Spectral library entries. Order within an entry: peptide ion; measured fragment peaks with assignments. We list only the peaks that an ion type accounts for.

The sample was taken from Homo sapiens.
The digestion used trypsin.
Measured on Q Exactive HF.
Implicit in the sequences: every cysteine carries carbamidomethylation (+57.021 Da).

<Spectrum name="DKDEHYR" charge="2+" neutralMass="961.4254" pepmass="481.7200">
<peaks>
  <Peak mz="719.310" intensity="999" assignment="y5"/>
  <Peak mz="702.277" intensity="49" assignment="y5-NH3"/>
  <Peak mz="604.284" intensity="469" assignment="y4"/>
  <Peak mz="586.267" intensity="62" assignment="y4-H2O"/>
  <Peak mz="475.240" intensity="387" assignment="y3"/>
  <Peak mz="472.711" intensity="56" assignment="precursor-H2O^2"/>
  <Peak mz="458.216" intensity="43" assignment="y3-NH3"/>
  <Peak mz="424.206" intensity="367" assignment="y6^2"/>
  <Peak mz="415.689" intensity="55" assignment="y6-NH3^2"/>
  <Peak mz="415.203" intensity="50" assignment="y6-H2O^2"/>
  <Peak mz="338.181" intensity="297" assignment="y2"/>
  <Peak mz="244.129" intensity="64" assignment="b2"/>
  <Peak mz="226.119" intensity="318" assignment="b2-H2O"/>
  <Peak mz="175.119" intensity="370" assignment="y1"/>
  <Peak mz="112.087" intensity="44" assignment="R-NH3 immonium"/>
  <Peak mz="110.071" intensity="331" assignment="H immonium"/>
</peaks>
</Spectrum>
Reliability: 0.99